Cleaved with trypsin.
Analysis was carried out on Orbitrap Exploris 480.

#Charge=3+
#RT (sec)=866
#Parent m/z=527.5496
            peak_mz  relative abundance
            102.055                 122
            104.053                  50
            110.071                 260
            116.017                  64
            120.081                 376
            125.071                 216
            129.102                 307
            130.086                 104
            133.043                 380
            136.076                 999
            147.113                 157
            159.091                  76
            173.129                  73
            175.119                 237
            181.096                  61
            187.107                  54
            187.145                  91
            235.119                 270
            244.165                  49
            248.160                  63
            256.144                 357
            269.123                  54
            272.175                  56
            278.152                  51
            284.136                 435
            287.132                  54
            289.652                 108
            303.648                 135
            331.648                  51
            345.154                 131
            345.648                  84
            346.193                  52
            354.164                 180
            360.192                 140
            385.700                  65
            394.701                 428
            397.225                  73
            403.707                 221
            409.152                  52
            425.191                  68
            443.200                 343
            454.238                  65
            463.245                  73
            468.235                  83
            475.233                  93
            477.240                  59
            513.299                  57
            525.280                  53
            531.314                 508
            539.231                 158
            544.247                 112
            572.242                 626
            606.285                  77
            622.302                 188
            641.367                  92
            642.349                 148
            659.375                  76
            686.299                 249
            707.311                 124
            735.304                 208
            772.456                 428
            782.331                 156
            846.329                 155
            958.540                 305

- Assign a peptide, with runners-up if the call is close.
  GRNDEYC[+57.0215]FNM[+15.9949]MK
Confidence in the match: 0.90
Competing matches: GRNDEYC[+57.0215]FNMM[+15.9949]K (0.05)

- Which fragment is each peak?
  102.055 imm E; 104.053 imm M; 120.081 imm F; 129.102 y1-H2O; 130.086 y1-NH3; 133.043 imm C(cam); 136.076 imm Y; 147.113 y1; 278.152 y2; 409.152 internal-FNM[+15.9949]; 425.191 y3; 443.200 b4; 475.233 y4-CH4SO; 539.231 y4; 544.247 a5; 572.242 b5; 622.302 y5-CH4SO; 686.299 y5; 707.311 a6; 735.304 b6; 782.331 y6-CH4SO; 846.329 y6

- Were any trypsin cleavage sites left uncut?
  missed=1; after R2.

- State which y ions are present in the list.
  y1, y2, y3, y4, y5 and y6.